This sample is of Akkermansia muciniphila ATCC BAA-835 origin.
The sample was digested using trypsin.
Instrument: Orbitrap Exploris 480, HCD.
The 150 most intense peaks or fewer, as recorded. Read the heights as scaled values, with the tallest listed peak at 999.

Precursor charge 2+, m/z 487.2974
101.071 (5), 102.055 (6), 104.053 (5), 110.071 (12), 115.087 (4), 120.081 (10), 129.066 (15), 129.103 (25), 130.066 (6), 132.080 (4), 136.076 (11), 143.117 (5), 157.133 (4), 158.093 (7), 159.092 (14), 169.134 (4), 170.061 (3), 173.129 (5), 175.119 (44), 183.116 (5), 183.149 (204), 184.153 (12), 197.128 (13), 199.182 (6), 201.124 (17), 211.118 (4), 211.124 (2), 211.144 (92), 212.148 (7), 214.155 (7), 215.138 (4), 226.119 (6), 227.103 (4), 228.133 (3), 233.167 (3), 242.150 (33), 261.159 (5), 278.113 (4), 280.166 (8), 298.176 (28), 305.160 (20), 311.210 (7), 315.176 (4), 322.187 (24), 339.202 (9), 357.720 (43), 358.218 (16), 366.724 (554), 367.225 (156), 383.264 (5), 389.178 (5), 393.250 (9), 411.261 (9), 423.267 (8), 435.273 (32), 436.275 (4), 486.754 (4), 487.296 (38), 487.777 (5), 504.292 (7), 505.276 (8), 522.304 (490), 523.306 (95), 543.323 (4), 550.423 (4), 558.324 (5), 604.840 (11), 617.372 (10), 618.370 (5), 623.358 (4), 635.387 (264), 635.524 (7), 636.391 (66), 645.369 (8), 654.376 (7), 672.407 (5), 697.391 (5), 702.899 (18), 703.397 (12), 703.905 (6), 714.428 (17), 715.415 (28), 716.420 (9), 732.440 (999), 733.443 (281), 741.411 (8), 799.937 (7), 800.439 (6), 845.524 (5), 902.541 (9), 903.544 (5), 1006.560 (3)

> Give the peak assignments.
{"175.119": "y1", "322.187": "y2", "435.273": "y3", "522.304": "y4", "635.387": "y5", "732.440": "y6", "366.724": "y6 2+", "845.524": "y7", "423.267": "y7 2+", "902.541": "y8", "129.066": "b2", "242.150": "b3", "339.202": "b4", "158.093": "y1-NH3", "305.160": "y2-NH3", "504.292": "y4-H2O", "505.276": "y4-NH3", "617.372": "y5-H2O", "714.428": "y6-H2O", "715.415": "y6-NH3", "357.720": "y6-H2O 2+", "101.071": "a2", "214.155": "a3", "311.210": "a4", "487.296": "precursor 2+", "173.129": "internal LS-CO", "183.149": "internal IP-CO", "201.124": "internal LS", "211.144": "internal IP", "233.167": "internal IF-CO", "261.159": "internal IF", "280.166": "internal PLS-H2O", "298.176": "internal PLS", "411.261": "internal IPLS", "120.081": "imm(F)", "184.153": "internal IP-CO isotope", "212.148": "internal IP isotope", "367.225": "y6 2+ isotope", "436.275": "y3 isotope", "523.306": "y4 isotope", "636.391": "y5 isotope", "716.420": "y6-NH3 isotope", "733.443": "y6 isotope", "903.544": "y8 isotope"}

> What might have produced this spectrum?
AGIPLSIFR [0.99]

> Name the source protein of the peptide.
NADH-quinone oxidoreductase subunit H (nuoH, B2ULY6), residues 62 to 70.

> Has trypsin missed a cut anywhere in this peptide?
There are none.

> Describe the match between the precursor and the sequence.
That is an error of +4.7 ppm, since the calculated m/z is 487.2951.

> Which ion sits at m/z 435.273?
m/z 435.273 is due to y3, that is, the last 3 residues (IFR), charge 1+.